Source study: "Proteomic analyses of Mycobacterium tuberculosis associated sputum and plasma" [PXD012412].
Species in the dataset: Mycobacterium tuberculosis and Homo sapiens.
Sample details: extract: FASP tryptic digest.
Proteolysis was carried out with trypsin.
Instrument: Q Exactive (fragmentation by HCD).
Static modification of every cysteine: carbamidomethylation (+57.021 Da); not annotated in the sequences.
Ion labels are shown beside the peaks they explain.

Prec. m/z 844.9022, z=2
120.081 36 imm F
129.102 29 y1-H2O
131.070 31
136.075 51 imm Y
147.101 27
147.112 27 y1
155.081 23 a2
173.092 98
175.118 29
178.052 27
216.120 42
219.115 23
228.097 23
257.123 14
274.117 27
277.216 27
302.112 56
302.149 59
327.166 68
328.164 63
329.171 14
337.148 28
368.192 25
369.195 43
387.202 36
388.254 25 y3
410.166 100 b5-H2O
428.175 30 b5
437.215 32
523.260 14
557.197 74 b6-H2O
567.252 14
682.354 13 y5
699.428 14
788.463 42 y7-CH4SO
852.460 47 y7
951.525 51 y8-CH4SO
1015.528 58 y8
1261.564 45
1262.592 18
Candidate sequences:
1) [Gln->pyro-Glu]-QASGTM[Oxidation]VYGLFM[Oxidation]LQK [90%]
Mods: cyclisation to pyroglutamate on the N-terminus, oxidation on M6 and oxidation on M12
Molecular formula: C75H117N17O23S2
Theoretical neutral mass: 1687.7950 Da
Cleavages seen: 6 of 14
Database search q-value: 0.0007
From protein: Myeloid cell nuclear differentiation antigen (MNDA, P41218)
Residues: 315-329
Species: Homo sapiens
Observed mass: 1687.790 Da
Order taken from the database: Q1-T5, M6-V7, G9-L10, F11-M12, L13-Q14